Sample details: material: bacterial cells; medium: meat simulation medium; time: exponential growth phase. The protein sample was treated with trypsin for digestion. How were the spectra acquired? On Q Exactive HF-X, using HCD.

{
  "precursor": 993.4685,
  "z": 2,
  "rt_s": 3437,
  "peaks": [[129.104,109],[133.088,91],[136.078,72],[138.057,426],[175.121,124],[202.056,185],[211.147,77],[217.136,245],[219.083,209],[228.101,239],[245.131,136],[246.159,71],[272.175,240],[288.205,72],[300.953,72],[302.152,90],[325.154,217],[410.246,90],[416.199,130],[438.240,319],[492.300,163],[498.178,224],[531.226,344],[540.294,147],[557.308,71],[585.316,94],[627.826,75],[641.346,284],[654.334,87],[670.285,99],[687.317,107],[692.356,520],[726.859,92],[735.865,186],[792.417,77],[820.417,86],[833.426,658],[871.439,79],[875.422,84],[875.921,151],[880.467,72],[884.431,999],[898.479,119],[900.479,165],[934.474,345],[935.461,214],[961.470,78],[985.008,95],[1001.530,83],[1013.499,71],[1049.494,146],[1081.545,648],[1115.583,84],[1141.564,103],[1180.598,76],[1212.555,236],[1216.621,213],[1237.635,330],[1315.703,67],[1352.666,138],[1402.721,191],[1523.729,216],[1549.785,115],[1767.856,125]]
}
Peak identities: 175.12 (y1), 219.08 (b2), 246.16 (y2), 302.15 (internal-PFG), 416.20 (internal-PFGN), 492.30 (y4), 531.23 (internal-PFGND), 833.43 (y7), 875.42 (y16-18^2+), 875.92 (y16-17^2+), 884.43 (y16^2+), 934.47 (y8), 961.47 (precursor-64^2+), 1081.55 (y9), 1237.64 (y11), 1352.67 (y12), 1523.73 (y14), 1767.86 (y16)
Sequence: AM[Oxidation]PFGNDGVFTPEDFVAR - very strong, 99%
Mods: oxidation on M2
Mass error: +11.8 ppm
Bond coverage: 10 of 17
Precursor neutral mass: 1984.922 Da